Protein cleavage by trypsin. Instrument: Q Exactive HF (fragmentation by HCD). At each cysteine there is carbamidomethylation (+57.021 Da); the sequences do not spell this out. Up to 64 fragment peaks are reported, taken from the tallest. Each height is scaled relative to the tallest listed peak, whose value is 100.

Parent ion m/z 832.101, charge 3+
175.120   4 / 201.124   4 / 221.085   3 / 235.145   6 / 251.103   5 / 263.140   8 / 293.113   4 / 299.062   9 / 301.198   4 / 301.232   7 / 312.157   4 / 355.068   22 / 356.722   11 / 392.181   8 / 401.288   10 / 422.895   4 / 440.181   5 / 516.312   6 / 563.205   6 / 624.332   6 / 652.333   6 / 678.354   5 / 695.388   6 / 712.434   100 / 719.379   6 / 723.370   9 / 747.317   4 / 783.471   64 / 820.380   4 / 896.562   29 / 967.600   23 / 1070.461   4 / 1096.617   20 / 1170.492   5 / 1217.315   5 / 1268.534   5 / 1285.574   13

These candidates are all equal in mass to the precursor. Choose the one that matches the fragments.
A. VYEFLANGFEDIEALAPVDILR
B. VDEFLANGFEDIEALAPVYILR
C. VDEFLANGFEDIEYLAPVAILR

Answer: A
Per candidate, the matched b and y ions number 14 for A, 2 for B and 2 for C.

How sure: 99%
Fragment ions:
  712.434 y6
  783.471 y7
  896.562 y8
  967.600 y9
  1096.617 y10
  1285.574 b11
  356.722 y6²⁺
  401.288 y3
  723.370 b6
  263.140 b2
  392.181 b3
  652.333 b5
  516.312 y4
  235.145 a2
  1268.534 b11-NH3
  440.181 YEF internal
  820.380 b7-NH3
  312.157 PVD internal
  175.120 y1
  293.113 YE internal